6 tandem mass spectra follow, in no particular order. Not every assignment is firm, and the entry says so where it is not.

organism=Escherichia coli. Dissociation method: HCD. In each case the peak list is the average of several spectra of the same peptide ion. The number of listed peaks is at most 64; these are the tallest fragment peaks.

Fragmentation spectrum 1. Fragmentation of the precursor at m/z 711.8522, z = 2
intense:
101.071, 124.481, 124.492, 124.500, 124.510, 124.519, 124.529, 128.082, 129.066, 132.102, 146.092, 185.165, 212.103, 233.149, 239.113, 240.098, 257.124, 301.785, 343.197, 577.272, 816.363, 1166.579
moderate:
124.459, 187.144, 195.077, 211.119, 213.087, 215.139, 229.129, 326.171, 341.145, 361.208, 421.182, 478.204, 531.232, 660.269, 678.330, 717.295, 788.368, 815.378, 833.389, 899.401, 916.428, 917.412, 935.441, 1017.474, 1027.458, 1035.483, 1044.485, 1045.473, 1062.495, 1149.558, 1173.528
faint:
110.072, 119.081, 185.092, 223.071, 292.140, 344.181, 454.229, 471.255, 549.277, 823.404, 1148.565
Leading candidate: QQPGHEGVTQQTL - 90%
Theoretical neutral mass: 1421.6899 Da
Species: Escherichia coli
Fragment ions:
132.102  y1
233.149  y2
361.208  y3
1166.579  y11
257.124  b2
833.389  b8
1062.495  b10
215.139  y2-H2O
343.197  y3-H2O
344.181  y3-NH3
471.255  y4-H2O
1148.565  y11-H2O
1149.558  y11-NH3
239.113  b2-H2O
240.098  b2-NH3
531.232  b5-NH3
660.269  b6-NH3
717.295  b7-NH3
815.378  b8-H2O
816.363  b8-NH3
916.428  b9-H2O
917.412  b9-NH3
1044.485  b10-H2O
1045.473  b10-NH3
1173.528  b11-NH3
101.071  a1
229.129  a2
292.140  int. PGH
421.182  int. PGHE
478.204  int. PGHEG
577.272  int. PGHEGV
110.072  imm(H)

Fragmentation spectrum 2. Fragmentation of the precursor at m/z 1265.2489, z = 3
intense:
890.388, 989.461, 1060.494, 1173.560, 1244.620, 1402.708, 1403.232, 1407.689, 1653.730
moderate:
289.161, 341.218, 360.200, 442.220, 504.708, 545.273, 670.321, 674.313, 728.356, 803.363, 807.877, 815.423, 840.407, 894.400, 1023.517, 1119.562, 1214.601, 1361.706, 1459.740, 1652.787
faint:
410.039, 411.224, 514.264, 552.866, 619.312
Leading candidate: Q[Gln->pyro-Glu]LVSSDNISN[Deamidated]DPM[Oxidation]NVIDWINMYALAVSEENAAGGR - 35% / Q[Gln->pyro-Glu]LVSSDNISNDPM[Oxidation]N[Deamidated]VIDWINMYALAVSEENAAGGR - 30% / Q[Gln->pyro-Glu]LVSSDNISNDPM[Oxidation]NVIDWIN[Deamidated]MYALAVSEENAAGGR - 15% / Q[Gln->pyro-Glu]LVSSDN[Deamidated]ISNDPM[Oxidation]NVIDWINMYALAVSEENAAGGR - 5%
Species: Escherichia coli
Fragment ions for the leading candidate:
289.161  y3
360.200  y4
545.273  y6
674.313  y7
803.363  y8
890.388  y9
989.461  y10
1060.494  y11
1173.560  y12
1244.620  y13
1407.689  y14
1652.787  y16
411.224  b4
840.407  b8
514.264  int. VIDW

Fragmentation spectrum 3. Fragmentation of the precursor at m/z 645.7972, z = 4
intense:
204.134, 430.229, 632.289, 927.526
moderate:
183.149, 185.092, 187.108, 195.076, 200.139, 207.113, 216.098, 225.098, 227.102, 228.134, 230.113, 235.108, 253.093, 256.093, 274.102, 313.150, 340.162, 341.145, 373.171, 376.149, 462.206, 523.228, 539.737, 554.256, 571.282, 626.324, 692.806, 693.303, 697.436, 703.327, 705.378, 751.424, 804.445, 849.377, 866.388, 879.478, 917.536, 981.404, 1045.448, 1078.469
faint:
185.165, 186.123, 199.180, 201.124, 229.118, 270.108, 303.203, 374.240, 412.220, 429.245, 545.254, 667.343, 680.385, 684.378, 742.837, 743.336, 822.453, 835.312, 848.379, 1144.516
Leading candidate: QTGAPLGM[Oxidation]LHEHDVPDYASDPEGK - 90%
Theoretical neutral mass: 2579.1598 Da
Fragment ions:
204.134  y2
430.229  y4
545.254  y5
632.289  y6
703.327  y7
866.388  y8
981.404  y9
1078.469  y10
539.737  y10(2+)
230.113  b2
186.123  y2-H2O
187.108  y2-NH3
412.220  y4-H2O
270.108  b3-NH3
340.162  b4-H2O
341.145  b4-NH3
743.336  b14-NH3(2+)
207.113  int. YA-CO
225.098  int. HD-CO
227.102  int. PE
235.108  int. YA
253.093  int. HD
256.093  int. ASD-H2O
274.102  int. ASD
376.149  int. PDY

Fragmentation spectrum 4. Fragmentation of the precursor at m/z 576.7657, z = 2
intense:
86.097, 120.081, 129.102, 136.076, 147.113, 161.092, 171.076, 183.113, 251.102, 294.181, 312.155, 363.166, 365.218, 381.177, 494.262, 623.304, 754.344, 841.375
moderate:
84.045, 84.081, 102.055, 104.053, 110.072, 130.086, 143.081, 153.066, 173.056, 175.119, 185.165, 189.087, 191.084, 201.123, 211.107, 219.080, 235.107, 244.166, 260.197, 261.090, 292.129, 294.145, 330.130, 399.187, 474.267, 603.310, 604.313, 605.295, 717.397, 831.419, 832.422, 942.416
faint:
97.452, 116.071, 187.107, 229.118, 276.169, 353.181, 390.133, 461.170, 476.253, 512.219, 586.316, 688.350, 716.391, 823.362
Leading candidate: Q[Gln->pyro-Glu]VTSMEEAFK - 99%
Theoretical neutral mass: 1151.5169 Da
Species: Escherichia coli
Fragment ions:
147.113  y1
294.181  y2
365.218  y3
494.262  y4
623.304  y5
754.344  y6
841.375  y7
942.416  y8
211.107  b2
312.155  b3
399.187  b4
129.102  y1-H2O
130.086  y1-NH3
276.169  y2-H2O
476.253  y4-H2O
605.295  y5-H2O
823.362  y7-H2O
294.145  b3-H2O
381.177  b4-H2O
512.219  b5-H2O
84.045  a1
183.113  a2
161.092  int. TS-CO
171.076  int. TS-H2O
189.087  int. TS
191.084  int. SM-CO
201.123  int. VT
219.080  int. SM
261.090  int. ME
330.130  int. EEA
390.133  int. MEE
461.170  int. MEEA
84.081  imm(K-NH3)
102.055  imm(E)
104.053  imm(M)
120.081  imm(F)

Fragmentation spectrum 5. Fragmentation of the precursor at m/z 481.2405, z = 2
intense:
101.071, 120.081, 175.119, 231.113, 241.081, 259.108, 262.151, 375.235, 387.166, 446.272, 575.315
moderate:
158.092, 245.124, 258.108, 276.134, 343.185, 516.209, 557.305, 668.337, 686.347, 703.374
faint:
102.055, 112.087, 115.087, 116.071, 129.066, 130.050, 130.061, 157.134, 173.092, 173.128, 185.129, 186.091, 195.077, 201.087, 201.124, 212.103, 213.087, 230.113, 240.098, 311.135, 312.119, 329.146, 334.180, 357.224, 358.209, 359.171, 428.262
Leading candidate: Q[Gln->pyro-Glu]FQEALSR - 99%
Theoretical neutral mass: 960.4665 Da
Species: Escherichia coli
Fragment ions:
175.119  y1
262.151  y2
375.235  y3
446.272  y4
575.315  y5
703.374  y6
259.108  b2
387.166  b3
516.209  b4
158.092  y1-NH3
245.124  y2-NH3
357.224  y3-H2O
358.209  y3-NH3
428.262  y4-H2O
557.305  y5-H2O
686.347  y6-NH3
343.185  y6-H2O(2+)
231.113  a2
359.171  a3
157.134  int. AL-CO
173.092  int. EA-CO
173.128  int. LS-CO
185.129  int. AL
201.087  int. EA
201.124  int. LS
230.113  int. QE-CO
240.098  int. QE-H2O
258.108  int. QE
276.134  int. FQ
311.135  int. QEA-H2O
329.146  int. QEA
101.071  imm(Q)
102.055  imm(E)
112.087  imm(R-NH3)
120.081  imm(F)

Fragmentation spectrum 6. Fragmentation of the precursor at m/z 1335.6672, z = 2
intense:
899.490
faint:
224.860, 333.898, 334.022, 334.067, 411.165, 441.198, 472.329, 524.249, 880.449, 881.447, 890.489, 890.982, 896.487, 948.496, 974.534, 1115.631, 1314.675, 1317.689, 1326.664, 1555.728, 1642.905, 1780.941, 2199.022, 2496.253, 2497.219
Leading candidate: Q[Gln->pyro-Glu]AGGNISFDPNIRSDLWQSEALLR - 90%
Theoretical neutral mass: 2669.3198 Da
Fragment ions:
472.329  y4
1115.631  y9
1317.689  y11
899.490  y15(2+)
411.165  b5
524.249  b6
1555.728  b15
2199.022  b20
2496.253  b23
1780.941  y15-NH3
890.489  y15-H2O(2+)
890.982  y15-NH3(2+)
948.496  y16-NH3(2+)
1326.664  p-H2O(2+)
2497.219  b23 iso1